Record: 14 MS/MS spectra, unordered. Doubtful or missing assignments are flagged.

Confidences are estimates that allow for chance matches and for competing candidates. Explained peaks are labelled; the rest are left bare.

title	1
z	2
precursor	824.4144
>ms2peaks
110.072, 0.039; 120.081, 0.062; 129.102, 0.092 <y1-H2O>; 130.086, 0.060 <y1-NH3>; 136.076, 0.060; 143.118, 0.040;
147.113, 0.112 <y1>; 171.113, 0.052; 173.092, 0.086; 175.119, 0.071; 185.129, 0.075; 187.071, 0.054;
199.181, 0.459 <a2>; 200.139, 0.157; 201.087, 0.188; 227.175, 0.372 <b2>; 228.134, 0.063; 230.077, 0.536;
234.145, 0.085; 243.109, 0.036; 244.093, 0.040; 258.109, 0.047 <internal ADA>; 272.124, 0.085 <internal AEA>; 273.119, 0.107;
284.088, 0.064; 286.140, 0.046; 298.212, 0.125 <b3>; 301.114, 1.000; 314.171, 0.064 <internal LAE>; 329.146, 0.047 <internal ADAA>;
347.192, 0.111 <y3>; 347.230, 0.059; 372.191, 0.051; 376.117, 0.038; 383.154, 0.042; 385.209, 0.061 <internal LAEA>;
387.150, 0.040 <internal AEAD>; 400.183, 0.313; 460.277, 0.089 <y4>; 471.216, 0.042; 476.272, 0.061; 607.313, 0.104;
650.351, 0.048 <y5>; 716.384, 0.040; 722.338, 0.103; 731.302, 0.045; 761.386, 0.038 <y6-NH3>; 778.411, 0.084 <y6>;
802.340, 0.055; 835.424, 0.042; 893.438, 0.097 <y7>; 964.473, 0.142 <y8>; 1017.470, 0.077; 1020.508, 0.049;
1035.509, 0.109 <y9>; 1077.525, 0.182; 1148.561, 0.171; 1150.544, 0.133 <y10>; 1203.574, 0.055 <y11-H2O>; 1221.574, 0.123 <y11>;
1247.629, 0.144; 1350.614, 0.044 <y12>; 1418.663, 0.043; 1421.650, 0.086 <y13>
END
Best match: LLAEADAADQW[Trp->Kynurenin]IAEK, probable
Chemical formula: C72H114N18O26

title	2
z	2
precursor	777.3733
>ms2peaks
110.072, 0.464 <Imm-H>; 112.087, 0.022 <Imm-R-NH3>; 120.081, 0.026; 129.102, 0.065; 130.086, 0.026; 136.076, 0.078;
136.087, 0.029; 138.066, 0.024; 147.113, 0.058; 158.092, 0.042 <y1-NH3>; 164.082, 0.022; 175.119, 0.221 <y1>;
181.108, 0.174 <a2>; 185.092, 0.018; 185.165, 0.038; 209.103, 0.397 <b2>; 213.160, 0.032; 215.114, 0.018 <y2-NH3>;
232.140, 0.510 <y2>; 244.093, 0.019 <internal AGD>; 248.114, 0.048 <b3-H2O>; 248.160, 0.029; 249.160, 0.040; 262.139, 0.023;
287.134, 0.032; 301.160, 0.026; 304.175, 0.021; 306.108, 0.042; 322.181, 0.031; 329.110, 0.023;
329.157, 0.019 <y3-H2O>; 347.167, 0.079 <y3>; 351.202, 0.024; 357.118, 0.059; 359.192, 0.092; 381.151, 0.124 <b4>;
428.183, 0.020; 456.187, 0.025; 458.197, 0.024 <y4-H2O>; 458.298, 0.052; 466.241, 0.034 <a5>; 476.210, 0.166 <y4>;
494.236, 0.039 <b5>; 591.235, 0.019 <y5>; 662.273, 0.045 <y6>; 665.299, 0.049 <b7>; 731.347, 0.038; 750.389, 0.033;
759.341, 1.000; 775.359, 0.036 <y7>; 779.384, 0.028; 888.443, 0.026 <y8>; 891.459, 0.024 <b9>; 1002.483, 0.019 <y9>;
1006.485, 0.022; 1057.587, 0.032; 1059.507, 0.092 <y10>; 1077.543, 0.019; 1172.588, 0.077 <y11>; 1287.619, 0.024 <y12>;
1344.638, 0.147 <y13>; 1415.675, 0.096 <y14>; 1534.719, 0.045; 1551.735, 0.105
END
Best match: HAGDLGNIIADEN[Deamidated]GR with an M+1 precursor, probable
Chemical formula: C63H101N21O25

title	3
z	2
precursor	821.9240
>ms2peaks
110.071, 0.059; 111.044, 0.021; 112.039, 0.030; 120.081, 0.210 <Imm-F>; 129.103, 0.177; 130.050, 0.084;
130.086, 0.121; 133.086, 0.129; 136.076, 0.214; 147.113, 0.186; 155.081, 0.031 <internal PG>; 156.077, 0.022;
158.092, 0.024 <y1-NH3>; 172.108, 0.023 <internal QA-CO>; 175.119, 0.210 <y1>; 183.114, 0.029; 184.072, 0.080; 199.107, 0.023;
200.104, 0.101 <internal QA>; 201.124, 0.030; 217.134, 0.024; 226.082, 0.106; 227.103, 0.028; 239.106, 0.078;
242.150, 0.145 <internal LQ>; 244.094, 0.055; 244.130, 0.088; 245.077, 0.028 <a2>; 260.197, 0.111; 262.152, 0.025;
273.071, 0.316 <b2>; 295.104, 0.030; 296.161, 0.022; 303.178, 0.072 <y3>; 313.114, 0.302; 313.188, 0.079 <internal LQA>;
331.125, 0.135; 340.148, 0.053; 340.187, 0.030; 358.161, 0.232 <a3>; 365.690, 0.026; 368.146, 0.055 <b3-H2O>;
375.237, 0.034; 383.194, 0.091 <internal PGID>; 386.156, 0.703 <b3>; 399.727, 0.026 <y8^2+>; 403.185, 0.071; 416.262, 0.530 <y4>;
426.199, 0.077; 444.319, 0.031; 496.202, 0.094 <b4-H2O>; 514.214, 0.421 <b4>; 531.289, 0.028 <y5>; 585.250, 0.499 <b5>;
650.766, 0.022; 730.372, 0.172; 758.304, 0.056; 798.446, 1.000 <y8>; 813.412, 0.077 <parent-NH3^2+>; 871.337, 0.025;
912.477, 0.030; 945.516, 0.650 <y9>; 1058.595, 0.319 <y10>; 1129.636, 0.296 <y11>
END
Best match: [Formyl]-DELQALFPGIDIGAR, probable
Chemical formula: C73H115N19O24

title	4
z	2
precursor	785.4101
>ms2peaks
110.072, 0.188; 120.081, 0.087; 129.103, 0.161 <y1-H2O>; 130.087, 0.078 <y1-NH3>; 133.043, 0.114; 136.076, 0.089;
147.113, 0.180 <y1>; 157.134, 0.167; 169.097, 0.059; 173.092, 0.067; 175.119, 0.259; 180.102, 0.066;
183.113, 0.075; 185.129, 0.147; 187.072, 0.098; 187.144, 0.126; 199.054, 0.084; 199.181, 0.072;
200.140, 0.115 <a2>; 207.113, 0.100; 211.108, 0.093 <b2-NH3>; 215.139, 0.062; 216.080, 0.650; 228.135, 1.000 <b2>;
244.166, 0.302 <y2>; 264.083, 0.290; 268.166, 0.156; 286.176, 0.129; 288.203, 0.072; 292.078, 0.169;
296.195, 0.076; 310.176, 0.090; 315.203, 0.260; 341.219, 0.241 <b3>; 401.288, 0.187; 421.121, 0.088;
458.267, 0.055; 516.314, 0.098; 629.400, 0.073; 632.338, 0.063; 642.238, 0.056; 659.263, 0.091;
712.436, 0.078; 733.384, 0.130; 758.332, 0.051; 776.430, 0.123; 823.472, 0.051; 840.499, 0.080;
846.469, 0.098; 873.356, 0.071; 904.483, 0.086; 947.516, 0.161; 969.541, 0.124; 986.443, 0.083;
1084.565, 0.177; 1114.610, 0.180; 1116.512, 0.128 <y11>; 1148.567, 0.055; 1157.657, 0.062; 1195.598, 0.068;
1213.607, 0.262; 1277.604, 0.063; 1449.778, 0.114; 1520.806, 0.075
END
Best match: LNIIN[Deamidated]GDSANVVDPK, favoured; LNIINGDSAN[Deamidated]VVDPK, outside chance
The site of the modification is ambiguous.

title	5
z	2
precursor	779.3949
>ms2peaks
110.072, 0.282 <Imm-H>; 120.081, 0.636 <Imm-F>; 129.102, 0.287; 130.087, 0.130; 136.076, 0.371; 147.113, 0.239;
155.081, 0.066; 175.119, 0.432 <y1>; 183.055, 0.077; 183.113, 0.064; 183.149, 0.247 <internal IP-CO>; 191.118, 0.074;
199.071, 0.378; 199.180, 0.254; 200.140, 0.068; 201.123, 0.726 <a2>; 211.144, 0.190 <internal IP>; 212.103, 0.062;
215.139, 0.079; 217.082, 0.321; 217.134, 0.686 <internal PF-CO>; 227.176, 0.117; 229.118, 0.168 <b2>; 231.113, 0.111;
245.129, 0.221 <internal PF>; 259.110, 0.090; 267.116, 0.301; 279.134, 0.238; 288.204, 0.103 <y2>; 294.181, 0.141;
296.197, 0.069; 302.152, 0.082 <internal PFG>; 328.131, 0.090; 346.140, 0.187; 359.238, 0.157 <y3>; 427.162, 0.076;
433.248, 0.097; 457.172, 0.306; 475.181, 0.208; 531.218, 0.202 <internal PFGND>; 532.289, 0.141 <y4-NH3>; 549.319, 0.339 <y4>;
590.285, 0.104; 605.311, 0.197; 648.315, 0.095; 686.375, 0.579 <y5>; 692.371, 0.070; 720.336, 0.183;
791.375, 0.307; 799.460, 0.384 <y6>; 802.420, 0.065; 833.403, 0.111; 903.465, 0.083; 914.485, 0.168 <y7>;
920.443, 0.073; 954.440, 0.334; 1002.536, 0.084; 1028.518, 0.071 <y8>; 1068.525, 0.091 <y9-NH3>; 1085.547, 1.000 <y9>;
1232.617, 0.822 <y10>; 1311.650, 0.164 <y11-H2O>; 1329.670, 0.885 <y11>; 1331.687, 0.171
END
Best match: DIPFGNDIHW[Trp->Kynurenin]ALR, probable
Chemical formula: C71H104N20O20

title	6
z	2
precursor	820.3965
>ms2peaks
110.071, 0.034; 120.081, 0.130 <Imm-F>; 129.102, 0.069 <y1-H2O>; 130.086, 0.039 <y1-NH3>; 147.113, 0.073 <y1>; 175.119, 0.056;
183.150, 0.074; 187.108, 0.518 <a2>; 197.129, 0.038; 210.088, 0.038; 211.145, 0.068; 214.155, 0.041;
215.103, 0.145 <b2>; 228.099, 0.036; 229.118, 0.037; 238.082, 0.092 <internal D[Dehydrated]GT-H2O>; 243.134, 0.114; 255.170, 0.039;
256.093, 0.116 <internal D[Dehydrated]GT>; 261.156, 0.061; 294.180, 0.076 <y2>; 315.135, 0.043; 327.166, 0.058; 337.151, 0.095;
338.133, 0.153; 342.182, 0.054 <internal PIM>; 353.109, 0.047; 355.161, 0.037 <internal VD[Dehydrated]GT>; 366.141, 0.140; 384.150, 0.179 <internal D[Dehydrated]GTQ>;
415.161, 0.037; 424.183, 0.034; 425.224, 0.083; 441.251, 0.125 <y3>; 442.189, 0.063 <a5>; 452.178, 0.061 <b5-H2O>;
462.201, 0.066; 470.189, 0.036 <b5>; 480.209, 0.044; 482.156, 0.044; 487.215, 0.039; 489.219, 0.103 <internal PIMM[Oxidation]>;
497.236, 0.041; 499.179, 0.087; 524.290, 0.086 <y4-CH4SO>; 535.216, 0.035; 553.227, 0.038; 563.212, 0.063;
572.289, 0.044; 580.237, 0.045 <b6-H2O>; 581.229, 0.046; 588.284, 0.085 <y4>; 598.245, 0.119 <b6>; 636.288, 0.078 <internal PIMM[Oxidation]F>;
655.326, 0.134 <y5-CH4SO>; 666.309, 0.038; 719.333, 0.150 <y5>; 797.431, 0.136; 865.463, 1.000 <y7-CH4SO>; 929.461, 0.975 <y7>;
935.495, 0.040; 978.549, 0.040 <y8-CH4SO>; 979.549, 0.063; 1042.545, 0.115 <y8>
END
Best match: DVD[Dehydrated]GTQIPIMM[Oxidation]FFK, uncertain; DVD[Dehydrated]GTQIPIM[Oxidation]MFFK, uncertain; DVDGT[Dehydrated]QIPIMM[Oxidation]FFK, outside chance
The site of the modification is ambiguous.

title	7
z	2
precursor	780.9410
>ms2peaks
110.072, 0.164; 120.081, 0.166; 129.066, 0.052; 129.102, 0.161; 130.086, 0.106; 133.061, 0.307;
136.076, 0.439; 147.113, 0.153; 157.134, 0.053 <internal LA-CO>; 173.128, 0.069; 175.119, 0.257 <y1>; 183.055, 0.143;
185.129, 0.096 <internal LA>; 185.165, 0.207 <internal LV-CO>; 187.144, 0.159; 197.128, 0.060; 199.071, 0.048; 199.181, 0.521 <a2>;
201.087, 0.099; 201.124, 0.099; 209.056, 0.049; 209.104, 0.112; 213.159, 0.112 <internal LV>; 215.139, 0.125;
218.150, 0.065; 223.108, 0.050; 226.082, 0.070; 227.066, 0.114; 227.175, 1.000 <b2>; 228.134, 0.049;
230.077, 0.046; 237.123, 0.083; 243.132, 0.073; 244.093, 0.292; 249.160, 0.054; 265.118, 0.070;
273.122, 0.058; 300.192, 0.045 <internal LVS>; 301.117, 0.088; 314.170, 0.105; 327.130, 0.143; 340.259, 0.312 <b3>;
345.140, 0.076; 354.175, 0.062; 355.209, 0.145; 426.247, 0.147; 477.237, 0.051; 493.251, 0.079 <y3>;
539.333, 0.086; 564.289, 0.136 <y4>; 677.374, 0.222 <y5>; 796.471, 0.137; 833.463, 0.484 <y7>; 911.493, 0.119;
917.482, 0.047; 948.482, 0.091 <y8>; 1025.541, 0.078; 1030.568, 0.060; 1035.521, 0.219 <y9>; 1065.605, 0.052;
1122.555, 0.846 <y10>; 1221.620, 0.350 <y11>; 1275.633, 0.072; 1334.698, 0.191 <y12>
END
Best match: ILLVSSDGVLAQW[Trp->Kynurenin]R, probable
Chemical formula: C70H117N19O21

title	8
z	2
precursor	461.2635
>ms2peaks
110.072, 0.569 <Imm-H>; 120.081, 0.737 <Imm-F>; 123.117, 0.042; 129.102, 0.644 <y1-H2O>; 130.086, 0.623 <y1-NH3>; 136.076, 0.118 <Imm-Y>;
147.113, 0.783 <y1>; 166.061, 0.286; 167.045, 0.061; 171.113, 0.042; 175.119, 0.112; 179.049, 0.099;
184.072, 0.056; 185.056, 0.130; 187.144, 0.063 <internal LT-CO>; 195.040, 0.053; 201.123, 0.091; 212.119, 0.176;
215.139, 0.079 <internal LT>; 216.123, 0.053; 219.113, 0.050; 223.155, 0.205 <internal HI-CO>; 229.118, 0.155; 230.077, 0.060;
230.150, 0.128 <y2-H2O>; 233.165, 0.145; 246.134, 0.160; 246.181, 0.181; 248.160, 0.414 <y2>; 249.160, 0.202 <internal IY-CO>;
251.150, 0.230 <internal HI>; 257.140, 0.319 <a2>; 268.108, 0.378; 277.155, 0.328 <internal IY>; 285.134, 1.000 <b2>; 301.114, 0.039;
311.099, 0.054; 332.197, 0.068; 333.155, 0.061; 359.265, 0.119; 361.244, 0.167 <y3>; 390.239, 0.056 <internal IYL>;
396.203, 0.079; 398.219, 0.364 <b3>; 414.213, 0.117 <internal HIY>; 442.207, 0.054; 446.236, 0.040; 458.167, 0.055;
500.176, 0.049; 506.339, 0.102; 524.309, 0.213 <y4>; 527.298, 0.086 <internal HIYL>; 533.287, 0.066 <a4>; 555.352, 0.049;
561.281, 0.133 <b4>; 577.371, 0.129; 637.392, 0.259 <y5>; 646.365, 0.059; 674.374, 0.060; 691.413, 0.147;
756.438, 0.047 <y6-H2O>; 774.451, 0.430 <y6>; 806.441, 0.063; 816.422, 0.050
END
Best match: FHIYLTK, secure
Chemical formula: C46H68N10O10

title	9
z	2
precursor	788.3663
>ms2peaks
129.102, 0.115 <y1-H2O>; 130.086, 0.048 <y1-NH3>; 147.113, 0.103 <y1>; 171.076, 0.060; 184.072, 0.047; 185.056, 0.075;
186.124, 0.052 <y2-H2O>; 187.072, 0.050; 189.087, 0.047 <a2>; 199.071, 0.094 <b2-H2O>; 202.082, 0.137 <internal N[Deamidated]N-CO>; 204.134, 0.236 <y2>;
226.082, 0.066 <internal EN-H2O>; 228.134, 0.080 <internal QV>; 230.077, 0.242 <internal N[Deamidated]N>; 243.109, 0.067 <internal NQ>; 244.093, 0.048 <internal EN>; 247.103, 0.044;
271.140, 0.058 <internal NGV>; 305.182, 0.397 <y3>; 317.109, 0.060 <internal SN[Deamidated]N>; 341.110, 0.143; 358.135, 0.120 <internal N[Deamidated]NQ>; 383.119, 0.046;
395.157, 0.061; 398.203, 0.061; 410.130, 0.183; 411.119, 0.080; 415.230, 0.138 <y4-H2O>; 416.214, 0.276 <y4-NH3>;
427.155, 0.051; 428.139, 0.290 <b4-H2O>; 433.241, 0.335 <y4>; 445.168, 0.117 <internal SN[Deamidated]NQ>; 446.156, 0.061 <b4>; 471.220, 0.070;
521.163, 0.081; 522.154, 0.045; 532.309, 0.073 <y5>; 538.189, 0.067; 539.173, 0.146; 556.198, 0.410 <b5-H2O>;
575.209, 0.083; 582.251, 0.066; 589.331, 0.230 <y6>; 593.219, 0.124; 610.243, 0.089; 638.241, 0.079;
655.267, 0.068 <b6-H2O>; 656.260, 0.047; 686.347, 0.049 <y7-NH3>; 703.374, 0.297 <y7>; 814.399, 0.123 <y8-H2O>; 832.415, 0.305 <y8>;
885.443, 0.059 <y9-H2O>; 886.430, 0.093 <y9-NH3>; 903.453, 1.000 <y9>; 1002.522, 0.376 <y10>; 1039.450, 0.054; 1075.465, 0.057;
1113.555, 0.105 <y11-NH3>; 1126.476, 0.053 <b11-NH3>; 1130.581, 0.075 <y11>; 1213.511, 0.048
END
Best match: ESN[Deamidated]NQVAENGVQTGK, uncertain; ESNN[Deamidated]QVAENGVQTGK, outside chance
The site of the modification is ambiguous.

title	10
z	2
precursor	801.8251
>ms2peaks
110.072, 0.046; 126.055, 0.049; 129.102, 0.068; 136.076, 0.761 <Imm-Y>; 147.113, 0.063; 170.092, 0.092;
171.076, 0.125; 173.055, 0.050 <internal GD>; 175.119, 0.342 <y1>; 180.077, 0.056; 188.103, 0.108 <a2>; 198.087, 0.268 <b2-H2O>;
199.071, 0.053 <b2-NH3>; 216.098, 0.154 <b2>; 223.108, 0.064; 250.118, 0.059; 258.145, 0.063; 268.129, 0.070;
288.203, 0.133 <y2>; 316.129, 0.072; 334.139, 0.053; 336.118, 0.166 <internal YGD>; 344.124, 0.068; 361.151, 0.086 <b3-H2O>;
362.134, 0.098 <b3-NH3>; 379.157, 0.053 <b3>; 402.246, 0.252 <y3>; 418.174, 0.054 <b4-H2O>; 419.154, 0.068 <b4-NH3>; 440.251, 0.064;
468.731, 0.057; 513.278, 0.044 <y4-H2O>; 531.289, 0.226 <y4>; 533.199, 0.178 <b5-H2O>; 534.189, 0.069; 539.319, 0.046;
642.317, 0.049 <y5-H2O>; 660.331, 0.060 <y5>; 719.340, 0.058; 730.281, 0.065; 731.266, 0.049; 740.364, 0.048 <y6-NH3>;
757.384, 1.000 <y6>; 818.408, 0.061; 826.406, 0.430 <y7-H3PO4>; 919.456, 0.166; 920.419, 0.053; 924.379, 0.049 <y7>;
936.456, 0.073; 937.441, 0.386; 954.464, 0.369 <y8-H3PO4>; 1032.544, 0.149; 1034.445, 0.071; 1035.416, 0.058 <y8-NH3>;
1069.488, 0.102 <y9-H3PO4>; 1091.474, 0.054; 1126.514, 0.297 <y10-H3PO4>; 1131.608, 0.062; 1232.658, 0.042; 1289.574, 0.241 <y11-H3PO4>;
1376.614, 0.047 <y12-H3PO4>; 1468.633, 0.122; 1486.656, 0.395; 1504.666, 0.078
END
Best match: QSYGDQS[Phospho]PEENIR, secure
Chemical formula: C62H96N19O29P

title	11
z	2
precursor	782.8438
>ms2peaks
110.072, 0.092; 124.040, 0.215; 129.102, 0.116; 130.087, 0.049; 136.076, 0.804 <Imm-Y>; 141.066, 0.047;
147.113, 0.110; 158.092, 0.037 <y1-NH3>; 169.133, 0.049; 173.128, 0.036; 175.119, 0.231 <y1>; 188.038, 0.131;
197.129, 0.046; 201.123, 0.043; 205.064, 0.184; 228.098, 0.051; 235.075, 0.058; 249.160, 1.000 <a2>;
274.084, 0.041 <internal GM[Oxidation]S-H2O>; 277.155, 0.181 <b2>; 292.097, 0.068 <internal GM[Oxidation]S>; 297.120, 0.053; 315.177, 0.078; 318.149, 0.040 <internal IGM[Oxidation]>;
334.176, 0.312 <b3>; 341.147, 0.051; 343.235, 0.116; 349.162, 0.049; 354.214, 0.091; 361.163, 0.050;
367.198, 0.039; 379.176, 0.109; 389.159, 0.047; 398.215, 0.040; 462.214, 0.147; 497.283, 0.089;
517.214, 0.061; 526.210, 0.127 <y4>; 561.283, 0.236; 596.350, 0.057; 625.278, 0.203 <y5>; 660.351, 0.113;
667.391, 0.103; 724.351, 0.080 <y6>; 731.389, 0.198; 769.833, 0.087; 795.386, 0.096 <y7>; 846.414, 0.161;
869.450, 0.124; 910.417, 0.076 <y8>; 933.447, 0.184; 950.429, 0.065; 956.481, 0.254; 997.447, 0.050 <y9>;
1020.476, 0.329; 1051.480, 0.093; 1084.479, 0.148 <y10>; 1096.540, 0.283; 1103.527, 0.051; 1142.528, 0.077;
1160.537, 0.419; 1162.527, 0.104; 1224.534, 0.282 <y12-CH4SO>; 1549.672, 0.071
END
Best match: YIGM[Oxidation]SSDAVVMGM[Dioxidation]R, uncertain; YIGM[Oxidation]SSDAVVM[Dioxidation]GMR, uncertain
The site of the modification is ambiguous.

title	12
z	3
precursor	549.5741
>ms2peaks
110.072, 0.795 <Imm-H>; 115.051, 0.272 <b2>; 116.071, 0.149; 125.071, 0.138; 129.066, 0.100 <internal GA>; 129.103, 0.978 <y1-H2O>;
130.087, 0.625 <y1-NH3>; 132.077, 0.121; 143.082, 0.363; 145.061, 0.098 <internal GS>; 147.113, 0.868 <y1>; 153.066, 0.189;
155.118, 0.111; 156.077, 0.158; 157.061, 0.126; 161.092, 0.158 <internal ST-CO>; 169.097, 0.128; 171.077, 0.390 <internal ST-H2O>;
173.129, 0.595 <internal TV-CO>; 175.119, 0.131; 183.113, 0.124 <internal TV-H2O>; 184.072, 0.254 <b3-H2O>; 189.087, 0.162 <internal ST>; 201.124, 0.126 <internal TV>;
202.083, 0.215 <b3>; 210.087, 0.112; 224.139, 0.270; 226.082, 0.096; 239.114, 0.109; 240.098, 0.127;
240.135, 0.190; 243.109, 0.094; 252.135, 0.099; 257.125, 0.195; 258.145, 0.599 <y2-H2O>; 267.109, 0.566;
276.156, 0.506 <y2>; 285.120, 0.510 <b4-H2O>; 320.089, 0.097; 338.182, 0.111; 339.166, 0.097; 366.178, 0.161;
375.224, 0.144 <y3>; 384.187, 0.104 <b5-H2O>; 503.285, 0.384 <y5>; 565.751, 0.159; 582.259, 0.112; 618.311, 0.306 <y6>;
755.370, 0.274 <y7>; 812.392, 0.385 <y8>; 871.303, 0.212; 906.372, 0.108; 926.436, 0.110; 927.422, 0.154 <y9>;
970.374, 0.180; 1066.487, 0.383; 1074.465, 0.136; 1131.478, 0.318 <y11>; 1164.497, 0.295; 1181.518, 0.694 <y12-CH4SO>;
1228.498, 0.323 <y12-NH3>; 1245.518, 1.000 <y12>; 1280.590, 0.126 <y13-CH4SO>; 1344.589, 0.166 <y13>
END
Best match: GGSTVNGM[Oxidation]N[Deamidated]GHDGAVEK, favoured; GGSTVN[Deamidated]GM[Oxidation]NGHDGAVEK, outside chance
The site of the modification is ambiguous.

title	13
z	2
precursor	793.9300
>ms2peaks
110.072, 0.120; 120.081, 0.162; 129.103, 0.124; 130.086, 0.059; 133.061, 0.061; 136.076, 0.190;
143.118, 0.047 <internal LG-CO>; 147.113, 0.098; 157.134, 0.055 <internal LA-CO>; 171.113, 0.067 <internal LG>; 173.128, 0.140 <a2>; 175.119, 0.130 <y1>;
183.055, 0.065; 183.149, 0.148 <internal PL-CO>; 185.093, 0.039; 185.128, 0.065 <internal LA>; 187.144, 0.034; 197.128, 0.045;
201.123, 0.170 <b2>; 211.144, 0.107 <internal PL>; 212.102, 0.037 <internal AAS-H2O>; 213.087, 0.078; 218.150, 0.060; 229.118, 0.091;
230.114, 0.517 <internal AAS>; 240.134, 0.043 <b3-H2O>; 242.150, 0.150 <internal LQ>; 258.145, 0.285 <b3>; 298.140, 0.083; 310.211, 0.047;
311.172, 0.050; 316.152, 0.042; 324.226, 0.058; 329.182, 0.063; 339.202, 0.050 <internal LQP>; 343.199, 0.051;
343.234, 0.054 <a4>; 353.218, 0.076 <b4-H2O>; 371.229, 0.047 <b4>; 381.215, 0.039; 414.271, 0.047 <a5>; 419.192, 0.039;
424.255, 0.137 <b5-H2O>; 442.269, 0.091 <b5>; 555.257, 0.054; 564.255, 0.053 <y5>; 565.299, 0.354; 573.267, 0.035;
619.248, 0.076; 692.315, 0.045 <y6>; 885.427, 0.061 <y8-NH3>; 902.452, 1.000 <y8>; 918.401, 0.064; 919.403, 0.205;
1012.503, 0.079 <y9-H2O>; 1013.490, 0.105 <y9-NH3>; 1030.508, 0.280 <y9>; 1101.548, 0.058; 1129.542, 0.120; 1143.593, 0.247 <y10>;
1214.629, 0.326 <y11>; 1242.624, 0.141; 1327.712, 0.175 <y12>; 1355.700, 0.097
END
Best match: SLGLALQPLQAASC[Carbamidomethyl]R with an M+2 precursor, secure
Chemical formula: C67H117N21O21S

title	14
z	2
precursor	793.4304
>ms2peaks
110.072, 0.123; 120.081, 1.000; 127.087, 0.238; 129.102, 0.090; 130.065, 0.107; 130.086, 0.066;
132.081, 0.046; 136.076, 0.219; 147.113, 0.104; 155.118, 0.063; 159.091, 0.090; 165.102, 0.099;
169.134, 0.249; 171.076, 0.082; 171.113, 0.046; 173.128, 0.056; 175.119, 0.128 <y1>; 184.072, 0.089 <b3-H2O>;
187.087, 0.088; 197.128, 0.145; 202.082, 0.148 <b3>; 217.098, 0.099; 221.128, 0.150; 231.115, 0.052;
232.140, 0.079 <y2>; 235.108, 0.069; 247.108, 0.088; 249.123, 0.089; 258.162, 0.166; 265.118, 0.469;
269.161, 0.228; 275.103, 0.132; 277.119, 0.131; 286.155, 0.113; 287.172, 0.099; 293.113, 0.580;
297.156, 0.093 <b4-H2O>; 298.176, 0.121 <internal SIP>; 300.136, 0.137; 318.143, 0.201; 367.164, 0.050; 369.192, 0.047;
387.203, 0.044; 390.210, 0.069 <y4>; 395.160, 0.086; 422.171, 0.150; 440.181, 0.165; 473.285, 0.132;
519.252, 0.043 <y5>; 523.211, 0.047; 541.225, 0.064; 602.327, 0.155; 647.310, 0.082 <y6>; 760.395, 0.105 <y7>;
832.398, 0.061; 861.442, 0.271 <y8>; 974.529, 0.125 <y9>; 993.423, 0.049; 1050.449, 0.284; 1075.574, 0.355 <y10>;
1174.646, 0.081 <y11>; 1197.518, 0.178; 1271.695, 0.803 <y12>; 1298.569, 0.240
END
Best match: GGSIPVTITLQEASGR, secure
Chemical formula: C67H116N20O24

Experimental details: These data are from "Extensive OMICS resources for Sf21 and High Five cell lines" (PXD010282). The study covers Spodoptera frugiperda and Trichoplusia ni. The protein sample was treated with trypsin for digestion. Multiply charged fragments may be listed at their singly charged m/z, since the data were charge-deconvoluted.